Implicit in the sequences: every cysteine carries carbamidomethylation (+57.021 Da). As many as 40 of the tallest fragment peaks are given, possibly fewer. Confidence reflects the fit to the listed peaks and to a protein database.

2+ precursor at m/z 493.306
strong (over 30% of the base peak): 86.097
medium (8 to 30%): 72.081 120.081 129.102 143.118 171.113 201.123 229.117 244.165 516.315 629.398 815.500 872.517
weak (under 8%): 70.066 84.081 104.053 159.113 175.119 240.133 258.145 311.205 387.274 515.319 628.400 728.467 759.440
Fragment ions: 175.119 [y1 +R], 387.274 [y3 +VI], 516.315 [y4 +E], 629.398 [y5 +L], 728.467 [y6 +V], 815.500 [y7 +S], 872.517 [y8 +G], 171.113 [b2 +IG], 258.145 [b3 +S], 240.133 [b3-H2O], 143.118 [a2], 201.123 [EV-CO internal], 229.117 [EV internal], 72.081 [imm(V)], 86.097 [imm(L/I)]
Suggested sequence: IGSVLEVIR (confident, 99%)
Chemical formula: C44H80N12O13 | Matched intensity: 82% | Backbone bonds with an ion: 7 of 8 | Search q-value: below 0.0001 | Observed mass: 984.597 Da

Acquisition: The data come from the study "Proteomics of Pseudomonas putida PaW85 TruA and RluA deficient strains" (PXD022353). Taxonomy: Pseudomonas putida KT2440. Conditions of this sample: strain: PaW85 (KT2440 isogenic); material: whole cells; genotype: rluA deletion; medium: M9 glucose + casamino acids; time: mid-log phase. Peptides were produced with trypsin as the protease. Instrument used: LTQ Orbitrap XL.